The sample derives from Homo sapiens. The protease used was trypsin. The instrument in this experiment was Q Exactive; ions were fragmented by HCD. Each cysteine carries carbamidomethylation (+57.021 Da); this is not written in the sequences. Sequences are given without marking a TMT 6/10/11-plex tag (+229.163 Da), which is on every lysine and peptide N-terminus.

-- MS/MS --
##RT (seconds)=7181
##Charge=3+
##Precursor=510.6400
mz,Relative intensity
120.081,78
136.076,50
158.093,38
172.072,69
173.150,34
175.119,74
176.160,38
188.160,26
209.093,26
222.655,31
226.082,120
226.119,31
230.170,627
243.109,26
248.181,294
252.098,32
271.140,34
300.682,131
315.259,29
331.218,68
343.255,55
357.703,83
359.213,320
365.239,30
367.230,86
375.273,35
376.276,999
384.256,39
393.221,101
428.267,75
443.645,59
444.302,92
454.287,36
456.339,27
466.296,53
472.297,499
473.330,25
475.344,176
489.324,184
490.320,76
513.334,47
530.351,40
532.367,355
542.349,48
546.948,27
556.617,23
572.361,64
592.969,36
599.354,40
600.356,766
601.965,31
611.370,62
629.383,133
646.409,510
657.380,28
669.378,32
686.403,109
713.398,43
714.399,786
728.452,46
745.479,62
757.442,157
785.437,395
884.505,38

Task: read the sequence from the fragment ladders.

The precursor m/z of 510.6400 at charge 3+ translates to a neutral mass of 1528.898 Da.

In the y series, reading runs from the C-terminus and begins at water plus a proton (19.018):
y1 376.276: +357.258 = K(+229.16)
y2 475.344: +99.068 = V
y3 532.367: +57.023 = G
y4 646.409: +114.042 = N
y5 745.479: +99.070 = V
From the end of the y ladder to the whole peptide (MH+): 784.43 = a gap, left open

From a start of one proton (1.007), the b ions read from the N-terminal end:
b1 359.213: +358.206 = E with the terminal +229.16
b2 472.297: +113.084 = L/I
b3 600.356: +128.059 = Q
b4 714.399: +114.043 = N
b5 785.437: +71.038 = A
b6 884.505: +99.068 = V

The sequence assigned to this spectrum is EIQNAVNGVK, and its computed mass is 1528.898 Da. The mass differences alone cannot distinguish L from I.

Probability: 99%
Annotation: {"y1": 376.28, "y2": 475.34, "y3": 532.37, "y4": 646.41, "y5": 745.48, "b1": 359.21, "b2": 472.30, "b3": 600.36, "b4": 714.40, "b5": 785.44, "b6": 884.51, "y4-17": 629.38, "y5-17": 728.45, "b2-18": 454.29, "a1": 331.22, "a2": 444.30, "a3": 572.36, "a4": 686.40, "a5": 757.44, "int NG": 172.07, "int QN": 243.11, "int VNG": 271.14, "whole tag": 230.17}